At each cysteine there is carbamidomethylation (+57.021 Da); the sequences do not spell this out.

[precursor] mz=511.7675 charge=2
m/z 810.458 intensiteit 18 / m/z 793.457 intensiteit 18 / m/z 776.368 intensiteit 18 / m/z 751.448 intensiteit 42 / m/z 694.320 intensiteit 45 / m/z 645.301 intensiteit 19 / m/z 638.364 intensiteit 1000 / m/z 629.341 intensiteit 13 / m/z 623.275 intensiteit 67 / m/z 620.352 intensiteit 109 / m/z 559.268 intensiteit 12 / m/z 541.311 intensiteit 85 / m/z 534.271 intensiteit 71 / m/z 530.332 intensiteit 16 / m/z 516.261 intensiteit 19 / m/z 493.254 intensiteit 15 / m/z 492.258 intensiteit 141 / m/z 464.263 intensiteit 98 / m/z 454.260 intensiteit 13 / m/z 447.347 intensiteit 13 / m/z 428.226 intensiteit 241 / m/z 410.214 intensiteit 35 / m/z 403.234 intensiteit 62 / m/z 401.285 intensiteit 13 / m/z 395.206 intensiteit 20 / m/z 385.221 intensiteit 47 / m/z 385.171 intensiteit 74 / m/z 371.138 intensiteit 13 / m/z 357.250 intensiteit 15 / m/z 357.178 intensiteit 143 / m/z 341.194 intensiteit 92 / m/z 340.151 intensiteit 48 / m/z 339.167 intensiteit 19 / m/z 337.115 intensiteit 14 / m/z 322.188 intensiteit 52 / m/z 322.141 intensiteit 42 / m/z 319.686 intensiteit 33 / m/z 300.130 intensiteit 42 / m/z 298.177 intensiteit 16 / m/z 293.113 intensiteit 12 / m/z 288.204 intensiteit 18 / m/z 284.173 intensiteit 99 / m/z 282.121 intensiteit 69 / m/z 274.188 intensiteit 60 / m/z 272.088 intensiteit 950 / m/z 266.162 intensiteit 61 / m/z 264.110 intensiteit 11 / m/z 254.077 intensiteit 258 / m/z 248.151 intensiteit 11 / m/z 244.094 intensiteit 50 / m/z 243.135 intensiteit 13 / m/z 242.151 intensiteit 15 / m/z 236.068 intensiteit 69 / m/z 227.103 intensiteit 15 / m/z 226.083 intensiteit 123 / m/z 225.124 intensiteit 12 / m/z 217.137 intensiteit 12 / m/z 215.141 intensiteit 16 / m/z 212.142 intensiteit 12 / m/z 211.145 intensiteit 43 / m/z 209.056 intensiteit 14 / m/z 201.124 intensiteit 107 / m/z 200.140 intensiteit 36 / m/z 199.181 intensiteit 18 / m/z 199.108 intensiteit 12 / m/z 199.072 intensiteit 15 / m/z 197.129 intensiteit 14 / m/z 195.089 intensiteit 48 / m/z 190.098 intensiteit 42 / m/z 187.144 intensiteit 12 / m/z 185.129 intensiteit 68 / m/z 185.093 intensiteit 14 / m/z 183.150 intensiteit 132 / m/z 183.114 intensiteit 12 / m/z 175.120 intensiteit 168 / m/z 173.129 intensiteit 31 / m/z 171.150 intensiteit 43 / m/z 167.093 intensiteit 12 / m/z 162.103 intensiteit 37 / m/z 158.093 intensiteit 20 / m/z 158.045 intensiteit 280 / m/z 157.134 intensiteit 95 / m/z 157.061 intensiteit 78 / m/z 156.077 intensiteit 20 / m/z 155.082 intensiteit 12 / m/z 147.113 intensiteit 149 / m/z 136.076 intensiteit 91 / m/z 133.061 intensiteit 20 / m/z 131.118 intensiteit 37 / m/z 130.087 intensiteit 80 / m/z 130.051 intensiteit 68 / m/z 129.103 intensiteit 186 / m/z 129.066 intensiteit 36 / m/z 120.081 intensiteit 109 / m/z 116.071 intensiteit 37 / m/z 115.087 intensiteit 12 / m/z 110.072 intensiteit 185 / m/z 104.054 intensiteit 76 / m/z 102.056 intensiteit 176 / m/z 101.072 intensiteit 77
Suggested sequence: [Formyl]-ENLPISGHK [fairly high]
Modifications: formylation on the N-terminus; Monoisotopic mass: 1021.5193 Da; Precursor error: +1.2 ppm; Share of listed intensity explained: 68%; Cleavages seen: 8 of 8; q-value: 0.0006; Species: Homo sapiens; Neutral mass: 1021.520 Da; Order taken from the database: none
Peaks accounted for: 102.056 is immonium E, 110.072 is immonium H, 129.103 is y1-18, 130.051 is a1, 130.087 is y1-17, 147.113 is y1, 158.045 is b1, 167.093 is int GH-28, 173.129 is int IS-28, 183.114 is int IS-18, 183.150 is int LP-28, 195.089 is int GH, 201.124 is int IS, 211.145 is int LP, 244.094 is a2, 254.077 is b2-18, 264.110 is int SGH-18, 266.162 is y2-18, 272.088 is b2, 282.121 is int SGH, 284.173 is y2, 298.177 is int PIS, 319.686 is y6(2+), 341.194 is y3, 357.178 is a3, 385.171 is b3, 395.206 is int ISGH, 410.214 is y4-18, 428.226 is y4, 492.258 is int PISGH, 541.311 is y5, 620.352 is y6-18, 638.364 is y6, 751.448 is y7

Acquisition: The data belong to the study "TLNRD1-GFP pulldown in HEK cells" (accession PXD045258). The sample was taken from Homo sapiens. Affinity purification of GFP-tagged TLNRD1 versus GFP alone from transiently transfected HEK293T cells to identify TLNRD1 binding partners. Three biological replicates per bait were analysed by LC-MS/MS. Sample conditions: strain: HEK293T; material: cell lysate; genotype: transient expression of GFP; treatment: GFP bait (control); medium: DMEM with 10% fetal bovine serum; extract: GFP-Trap pulldown. Protease for the digest: trypsin. The peptide ions were fragmented by HCD; the mass spectrometer was Orbitrap Fusion Lumos.